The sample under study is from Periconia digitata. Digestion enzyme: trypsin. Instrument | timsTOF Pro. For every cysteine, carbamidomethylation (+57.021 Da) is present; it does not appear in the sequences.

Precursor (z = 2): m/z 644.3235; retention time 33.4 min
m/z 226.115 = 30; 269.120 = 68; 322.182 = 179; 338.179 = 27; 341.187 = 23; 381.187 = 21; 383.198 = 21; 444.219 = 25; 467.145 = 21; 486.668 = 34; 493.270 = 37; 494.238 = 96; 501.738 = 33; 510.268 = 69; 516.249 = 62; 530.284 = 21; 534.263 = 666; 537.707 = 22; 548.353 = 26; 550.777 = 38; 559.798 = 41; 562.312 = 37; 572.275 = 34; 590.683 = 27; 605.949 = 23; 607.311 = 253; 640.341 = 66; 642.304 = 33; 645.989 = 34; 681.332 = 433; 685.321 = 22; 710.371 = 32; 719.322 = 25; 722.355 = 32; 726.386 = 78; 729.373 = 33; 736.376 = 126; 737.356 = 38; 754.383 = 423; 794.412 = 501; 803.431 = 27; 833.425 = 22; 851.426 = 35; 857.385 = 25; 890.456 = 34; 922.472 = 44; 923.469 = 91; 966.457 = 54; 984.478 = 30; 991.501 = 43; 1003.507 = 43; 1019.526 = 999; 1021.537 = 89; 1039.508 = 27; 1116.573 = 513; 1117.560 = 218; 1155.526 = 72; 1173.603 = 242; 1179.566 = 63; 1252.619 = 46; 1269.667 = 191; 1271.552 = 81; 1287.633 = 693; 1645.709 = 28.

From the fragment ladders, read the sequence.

The precursor at m/z 644.3235, charge 2+, has a neutral mass of 1286.632 Da.

The y ladder begins at 19.018 (water plus a proton) and is read from the C-terminus:
y2 322.182: +303.164 = a mass that would fit F + R
y4 534.263: +212.081 = a mass that would fit D + P
y5 681.332: +147.069 = F
y6 794.412: +113.080 = L/I
y7 922.472: +128.060 = Q
y8 1019.526: +97.054 = P
y9 1116.573: +97.047 = P
y10 1173.603: +57.030 = G
From the last y ion to the whole peptide (MH+): 114.04 = tentatively N, or G + G

b series (read from the N-terminus; start 1.007, a proton):
b 269.120: +268.113 = a mass that would fit H + M
b 494.238: +225.118 = a mass that would fit P + Q
b 607.311: +113.073 = L/I
b 754.383: +147.072 = F
b 851.426: +97.043 = P
b 966.457: +115.031 = D
Gap between the last b ion and the whole peptide (MH+, less water): 303.17 = a mass that would fit F + R

These steps get as far as {114.04}GPPQLFPD{303.164}, leaving the gaps open. Leu and Ile weigh the same, so both are written L.

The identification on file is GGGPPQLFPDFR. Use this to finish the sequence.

The gap of 114.04 is GG, calculated 114.043.
The gap of 303.164 is FR, calculated 303.170.
Whole peptide: calculated 1286.641 Da, measured 1286.632.

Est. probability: 99%
Annotated peaks:
- 322.18: y2
- 534.26: y4
- 681.33: y5
- 794.41: y6
- 922.47: y7
- 1019.53: y8
- 510.27: y8^2+
- 1116.57: y9
- 1173.60: y10
- 269.12: b4
- 494.24: b6
- 607.31: b7
- 754.38: b8
- 851.43: b9
- 966.46: b10
- 516.25: y4-H2O
- 736.38: b8-H2O
- 737.36: b8-NH3
- 833.43: b9-H2O
- 726.39: a8
- 1287.63: p
- 226.12: int(PQ)